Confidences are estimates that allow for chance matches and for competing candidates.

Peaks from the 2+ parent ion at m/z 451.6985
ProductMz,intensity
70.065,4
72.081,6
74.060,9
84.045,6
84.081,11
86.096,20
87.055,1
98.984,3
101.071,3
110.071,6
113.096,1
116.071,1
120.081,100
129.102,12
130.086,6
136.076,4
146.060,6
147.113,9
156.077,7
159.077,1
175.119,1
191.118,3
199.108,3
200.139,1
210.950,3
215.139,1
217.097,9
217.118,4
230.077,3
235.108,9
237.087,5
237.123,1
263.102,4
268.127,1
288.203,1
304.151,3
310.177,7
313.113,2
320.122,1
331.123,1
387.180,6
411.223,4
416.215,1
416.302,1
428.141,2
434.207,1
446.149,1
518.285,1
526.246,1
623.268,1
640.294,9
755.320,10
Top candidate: FDNDTYK (0.99)
Elemental formula: C40H55N9O15; Calculated mass: 901.3818 Da; Backbone bonds with an ion: 6 of 6; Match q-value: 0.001; Protein match: DNA gyrase subunit B (gyrB, P55992); Location: 102-108; Measured neutral mass: 901.382 Da; Residues whose order the peaks leave open: none
Peak labels:
m/z 74.060: immonium T
m/z 84.081: immonium K-NH3
m/z 87.055: immonium N
m/z 120.081: immonium F
m/z 129.102: y1-H2O
m/z 130.086: y1-NH3
m/z 136.076: immonium Y
m/z 147.113: y1
m/z 230.077: internal-DN
m/z 235.108: a2
m/z 263.102: b2
m/z 310.177: y2
m/z 313.113: internal-NDT-H2O
m/z 331.123: internal-NDT
m/z 411.223: y3
m/z 446.149: internal-DNDT
m/z 526.246: y4
m/z 623.268: y5-NH3
m/z 640.294: y5
m/z 755.320: y6

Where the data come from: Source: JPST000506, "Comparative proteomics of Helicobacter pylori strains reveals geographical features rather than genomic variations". Recorded for this sample: organism: Helicobacter pylori. Proteins were cut into peptides with trypsin.